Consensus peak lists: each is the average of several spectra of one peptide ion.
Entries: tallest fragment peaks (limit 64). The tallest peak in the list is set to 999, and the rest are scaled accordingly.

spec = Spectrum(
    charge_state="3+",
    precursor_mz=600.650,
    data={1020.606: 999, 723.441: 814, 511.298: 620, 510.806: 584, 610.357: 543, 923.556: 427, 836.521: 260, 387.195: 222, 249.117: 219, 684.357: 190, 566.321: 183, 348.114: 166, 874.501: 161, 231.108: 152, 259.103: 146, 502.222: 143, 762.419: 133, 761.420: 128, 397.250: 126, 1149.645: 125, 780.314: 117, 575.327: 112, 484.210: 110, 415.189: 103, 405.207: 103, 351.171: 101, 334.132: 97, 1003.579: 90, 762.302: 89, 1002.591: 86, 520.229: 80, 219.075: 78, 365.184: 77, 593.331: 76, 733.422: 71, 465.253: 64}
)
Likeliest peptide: EFGVSMEPSILVNHIK (confidence 0.99)
Modifications: none
Chemical formula: C81H130N20O24S
Monoisotopic mass: 1798.9288 Da
Matched intensity: 85%
Bond coverage: 11 of 15
Order taken from the database: E1-G3, H14-K16
Annotation:
mz,ion
1020.606,y9
723.441,y6
511.298,y4
510.806,y9++
610.357,y5
923.556,y8
836.521,y7
249.117,a2
684.357,y12++
566.321,y10-H2O++
348.114,int SME
259.103,b2-H2O
502.222,b5-H2O
397.250,y3
1149.645,y10
780.314,b7
575.327,y10++
415.189,b4-H2O
351.171,int VNH
334.132,b3
1003.579,y9-NH3
762.302,b7-H2O
1002.591,y9-H2O
520.229,b5
219.075,int SM
365.184,int NHI
593.331,y5-NH3

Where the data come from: Organism of origin: Zea mays. MS2 fragmentation method: CID.